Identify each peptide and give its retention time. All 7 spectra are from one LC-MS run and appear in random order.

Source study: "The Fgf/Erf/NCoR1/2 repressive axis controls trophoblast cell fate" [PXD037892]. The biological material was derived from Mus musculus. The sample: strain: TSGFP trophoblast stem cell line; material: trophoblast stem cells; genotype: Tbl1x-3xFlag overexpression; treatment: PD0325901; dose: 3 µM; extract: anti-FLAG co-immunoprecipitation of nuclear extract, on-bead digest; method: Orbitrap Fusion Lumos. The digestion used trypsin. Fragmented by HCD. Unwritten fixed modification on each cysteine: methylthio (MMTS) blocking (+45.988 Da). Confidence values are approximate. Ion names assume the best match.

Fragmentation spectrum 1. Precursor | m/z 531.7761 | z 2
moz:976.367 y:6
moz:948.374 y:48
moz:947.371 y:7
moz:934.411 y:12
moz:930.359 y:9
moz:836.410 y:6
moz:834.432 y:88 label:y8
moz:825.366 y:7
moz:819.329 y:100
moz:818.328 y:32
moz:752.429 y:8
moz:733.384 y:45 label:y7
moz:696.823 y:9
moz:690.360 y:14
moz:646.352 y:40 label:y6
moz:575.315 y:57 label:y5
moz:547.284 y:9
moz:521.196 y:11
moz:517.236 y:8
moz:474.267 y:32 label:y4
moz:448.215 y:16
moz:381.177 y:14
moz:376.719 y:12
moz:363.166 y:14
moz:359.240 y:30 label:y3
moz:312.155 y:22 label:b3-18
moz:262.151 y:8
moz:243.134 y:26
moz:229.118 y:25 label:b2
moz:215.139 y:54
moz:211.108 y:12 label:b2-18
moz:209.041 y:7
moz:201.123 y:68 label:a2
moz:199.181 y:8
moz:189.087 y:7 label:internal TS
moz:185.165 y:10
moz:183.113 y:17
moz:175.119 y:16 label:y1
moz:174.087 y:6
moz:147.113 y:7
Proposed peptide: EVTSATN(deam)ALR [0.99]
RT (min): 46.5

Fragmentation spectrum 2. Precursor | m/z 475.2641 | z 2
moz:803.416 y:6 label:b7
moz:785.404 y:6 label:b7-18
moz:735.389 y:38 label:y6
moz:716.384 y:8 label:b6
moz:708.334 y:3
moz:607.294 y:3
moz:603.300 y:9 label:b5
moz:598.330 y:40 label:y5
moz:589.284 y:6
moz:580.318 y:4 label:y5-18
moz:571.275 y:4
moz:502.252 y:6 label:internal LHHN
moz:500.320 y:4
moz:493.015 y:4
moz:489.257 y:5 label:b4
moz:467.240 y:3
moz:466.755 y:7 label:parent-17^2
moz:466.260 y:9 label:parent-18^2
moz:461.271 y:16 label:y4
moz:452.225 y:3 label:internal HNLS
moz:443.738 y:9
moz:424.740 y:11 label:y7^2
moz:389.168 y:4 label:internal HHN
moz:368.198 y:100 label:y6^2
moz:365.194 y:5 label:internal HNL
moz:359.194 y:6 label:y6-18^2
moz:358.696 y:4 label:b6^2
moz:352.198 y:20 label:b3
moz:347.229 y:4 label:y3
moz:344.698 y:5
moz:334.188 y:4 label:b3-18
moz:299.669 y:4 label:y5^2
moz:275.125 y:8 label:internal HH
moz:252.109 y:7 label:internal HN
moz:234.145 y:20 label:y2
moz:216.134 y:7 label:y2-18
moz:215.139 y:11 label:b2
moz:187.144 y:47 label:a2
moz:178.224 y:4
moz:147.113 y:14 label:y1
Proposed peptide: TLHHNLSK [0.99]
RT (min): 10.5

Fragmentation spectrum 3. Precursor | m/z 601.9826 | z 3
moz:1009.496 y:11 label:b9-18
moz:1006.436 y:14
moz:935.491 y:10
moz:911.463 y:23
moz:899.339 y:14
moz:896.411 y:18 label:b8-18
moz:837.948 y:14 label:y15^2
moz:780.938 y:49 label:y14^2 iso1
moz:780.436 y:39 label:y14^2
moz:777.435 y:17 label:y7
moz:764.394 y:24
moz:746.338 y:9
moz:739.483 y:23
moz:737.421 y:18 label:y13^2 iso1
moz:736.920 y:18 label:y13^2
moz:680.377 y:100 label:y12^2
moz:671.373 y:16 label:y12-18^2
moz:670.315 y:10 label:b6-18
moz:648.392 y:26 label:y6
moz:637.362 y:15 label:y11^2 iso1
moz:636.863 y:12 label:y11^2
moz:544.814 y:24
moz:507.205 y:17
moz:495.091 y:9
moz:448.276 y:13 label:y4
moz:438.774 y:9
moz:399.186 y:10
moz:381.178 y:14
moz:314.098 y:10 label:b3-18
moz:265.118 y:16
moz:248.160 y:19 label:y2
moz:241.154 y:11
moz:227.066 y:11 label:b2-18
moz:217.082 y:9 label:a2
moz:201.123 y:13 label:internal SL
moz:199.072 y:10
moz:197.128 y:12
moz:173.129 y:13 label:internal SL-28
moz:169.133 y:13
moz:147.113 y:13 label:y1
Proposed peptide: EDSLSRPQ(deam)LESLSITK [0.98]
RT (min): 106.4

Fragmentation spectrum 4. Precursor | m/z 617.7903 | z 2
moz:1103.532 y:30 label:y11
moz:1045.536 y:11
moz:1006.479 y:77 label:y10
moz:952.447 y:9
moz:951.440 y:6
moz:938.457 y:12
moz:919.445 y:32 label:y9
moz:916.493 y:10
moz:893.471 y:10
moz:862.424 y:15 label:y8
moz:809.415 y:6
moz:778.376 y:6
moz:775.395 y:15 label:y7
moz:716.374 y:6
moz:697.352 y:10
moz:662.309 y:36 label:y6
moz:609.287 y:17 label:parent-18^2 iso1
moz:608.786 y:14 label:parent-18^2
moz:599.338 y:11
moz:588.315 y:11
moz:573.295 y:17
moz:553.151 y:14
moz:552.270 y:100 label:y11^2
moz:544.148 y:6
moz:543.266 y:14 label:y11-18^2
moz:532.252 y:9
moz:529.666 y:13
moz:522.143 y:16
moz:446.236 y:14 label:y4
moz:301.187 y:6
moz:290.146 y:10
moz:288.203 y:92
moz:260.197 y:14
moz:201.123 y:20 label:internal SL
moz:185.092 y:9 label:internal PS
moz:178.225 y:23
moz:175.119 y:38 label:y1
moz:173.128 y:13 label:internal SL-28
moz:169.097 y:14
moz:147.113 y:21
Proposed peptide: MPSGSLSESSPR [0.99]
RT (min): 53.3

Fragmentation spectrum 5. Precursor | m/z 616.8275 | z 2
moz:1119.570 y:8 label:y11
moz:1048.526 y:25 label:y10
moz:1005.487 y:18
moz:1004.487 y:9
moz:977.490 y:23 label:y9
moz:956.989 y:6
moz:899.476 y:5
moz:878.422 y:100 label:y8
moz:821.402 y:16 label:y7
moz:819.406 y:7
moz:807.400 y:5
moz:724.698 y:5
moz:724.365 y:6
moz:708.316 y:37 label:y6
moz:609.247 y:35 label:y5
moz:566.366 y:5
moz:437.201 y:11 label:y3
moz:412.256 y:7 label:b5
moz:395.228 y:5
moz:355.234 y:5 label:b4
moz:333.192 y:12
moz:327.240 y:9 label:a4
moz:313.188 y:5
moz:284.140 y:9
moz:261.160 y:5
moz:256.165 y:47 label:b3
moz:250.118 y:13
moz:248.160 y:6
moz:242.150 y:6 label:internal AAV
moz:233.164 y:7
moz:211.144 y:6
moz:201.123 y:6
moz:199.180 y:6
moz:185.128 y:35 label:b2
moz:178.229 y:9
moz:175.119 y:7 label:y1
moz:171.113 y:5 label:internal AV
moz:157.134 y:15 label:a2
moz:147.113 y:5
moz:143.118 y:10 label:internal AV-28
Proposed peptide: LAAVGLVGDLCR [0.99]
RT (min): 157.3

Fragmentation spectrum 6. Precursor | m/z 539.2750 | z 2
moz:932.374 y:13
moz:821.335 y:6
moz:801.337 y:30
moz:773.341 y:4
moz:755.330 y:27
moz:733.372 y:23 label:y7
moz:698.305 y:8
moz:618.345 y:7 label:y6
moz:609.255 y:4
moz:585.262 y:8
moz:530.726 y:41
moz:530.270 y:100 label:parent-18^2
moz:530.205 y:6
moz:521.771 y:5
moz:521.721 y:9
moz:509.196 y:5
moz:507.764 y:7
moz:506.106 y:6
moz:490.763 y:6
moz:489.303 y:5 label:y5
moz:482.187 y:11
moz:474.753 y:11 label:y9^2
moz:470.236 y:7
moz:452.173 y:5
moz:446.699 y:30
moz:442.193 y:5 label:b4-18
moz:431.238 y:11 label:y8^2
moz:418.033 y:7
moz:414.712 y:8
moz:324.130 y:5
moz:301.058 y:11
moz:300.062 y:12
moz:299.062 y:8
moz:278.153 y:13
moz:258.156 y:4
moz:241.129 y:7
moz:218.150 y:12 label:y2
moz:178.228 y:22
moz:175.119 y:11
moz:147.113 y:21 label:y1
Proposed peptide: ESKDEASLAK [0.99]
RT (min): 17.1

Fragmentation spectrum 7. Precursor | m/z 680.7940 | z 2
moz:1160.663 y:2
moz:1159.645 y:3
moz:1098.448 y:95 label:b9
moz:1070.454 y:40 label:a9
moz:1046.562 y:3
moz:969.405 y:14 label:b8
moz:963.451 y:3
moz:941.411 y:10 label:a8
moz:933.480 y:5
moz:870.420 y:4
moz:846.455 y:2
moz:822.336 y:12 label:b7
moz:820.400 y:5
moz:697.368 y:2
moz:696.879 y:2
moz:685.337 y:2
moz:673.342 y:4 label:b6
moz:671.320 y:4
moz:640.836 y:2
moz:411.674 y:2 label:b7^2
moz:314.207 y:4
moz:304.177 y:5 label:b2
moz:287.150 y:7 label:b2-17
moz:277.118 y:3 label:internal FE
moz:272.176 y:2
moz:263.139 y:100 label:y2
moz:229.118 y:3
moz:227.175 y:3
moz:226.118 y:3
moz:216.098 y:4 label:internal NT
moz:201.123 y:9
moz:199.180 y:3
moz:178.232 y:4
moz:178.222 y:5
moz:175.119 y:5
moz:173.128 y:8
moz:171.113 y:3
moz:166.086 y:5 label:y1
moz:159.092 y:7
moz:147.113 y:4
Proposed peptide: FRPNTGCFEPF [0.99]
RT (min): 141.5